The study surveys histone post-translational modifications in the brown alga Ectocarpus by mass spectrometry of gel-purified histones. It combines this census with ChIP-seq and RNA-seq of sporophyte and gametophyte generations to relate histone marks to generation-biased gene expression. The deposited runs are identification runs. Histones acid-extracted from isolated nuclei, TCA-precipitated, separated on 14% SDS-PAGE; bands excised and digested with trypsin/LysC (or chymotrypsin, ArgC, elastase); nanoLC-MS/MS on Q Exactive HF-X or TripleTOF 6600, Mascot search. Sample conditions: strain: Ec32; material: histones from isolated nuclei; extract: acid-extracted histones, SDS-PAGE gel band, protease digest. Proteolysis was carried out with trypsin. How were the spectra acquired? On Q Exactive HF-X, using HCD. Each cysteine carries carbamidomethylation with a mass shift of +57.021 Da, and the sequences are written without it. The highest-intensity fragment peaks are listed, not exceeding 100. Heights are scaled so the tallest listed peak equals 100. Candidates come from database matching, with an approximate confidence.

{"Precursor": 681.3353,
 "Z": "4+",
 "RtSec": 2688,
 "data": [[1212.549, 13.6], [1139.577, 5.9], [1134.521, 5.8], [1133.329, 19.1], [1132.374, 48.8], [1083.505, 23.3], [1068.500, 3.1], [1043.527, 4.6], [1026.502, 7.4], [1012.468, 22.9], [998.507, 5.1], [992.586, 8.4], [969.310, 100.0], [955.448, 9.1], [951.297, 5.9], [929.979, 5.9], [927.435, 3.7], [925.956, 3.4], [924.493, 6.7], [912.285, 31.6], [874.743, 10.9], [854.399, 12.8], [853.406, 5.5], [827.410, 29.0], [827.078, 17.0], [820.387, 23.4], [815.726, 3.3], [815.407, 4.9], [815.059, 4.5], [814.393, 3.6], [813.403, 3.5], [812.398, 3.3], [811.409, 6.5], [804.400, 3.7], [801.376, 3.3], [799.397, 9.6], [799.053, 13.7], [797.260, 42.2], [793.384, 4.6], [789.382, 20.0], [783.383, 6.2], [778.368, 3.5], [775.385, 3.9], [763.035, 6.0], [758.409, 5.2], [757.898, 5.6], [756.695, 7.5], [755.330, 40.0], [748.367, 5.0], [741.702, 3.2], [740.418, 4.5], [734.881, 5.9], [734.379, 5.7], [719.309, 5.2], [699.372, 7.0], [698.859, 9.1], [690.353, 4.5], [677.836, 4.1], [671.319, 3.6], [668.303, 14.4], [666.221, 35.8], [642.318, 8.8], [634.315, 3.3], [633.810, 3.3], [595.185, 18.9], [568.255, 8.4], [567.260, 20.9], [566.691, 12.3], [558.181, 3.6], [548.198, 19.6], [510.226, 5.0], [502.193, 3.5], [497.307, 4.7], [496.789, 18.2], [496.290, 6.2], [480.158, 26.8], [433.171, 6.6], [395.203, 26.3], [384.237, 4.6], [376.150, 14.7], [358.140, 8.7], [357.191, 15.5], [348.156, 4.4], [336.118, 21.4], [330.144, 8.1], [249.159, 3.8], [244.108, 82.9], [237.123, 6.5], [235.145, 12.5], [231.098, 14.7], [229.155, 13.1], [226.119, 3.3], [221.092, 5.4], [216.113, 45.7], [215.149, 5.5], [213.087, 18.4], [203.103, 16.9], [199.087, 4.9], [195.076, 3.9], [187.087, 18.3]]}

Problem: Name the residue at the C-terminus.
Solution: Arginine (R).

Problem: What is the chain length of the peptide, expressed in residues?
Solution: The peptide has 25 residues.

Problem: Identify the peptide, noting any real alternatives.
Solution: GWIVQRPNTDTNKEAGTVSTGDYGR
Est. probability: 99%

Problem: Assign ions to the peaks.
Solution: 244.108: b(2) | 216.113: a(2) | 755.330: y(7) | 827.410: y(23)+++ 13C | 395.203: y(3) | 1083.505: y(11) | 1012.468: y(10) | 336.118: int. GDY | 789.382: y(22)+++ | 827.078: y(23)+++ | 357.191: b(3) | 668.303: y(6) | 1212.549: y(12) | 854.399: y(8) | 955.448: y(9) | 811.409: b(14)-H2O++ | 510.226: y(4) | 384.237: int. VQR | 740.418: b(6) | 778.368: y(15)++ | 925.956: b(17)-H2O++

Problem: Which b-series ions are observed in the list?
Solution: b2, b3 and b6.

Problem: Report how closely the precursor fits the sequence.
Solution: Expected m/z 681.3349; deviation +0.5 ppm.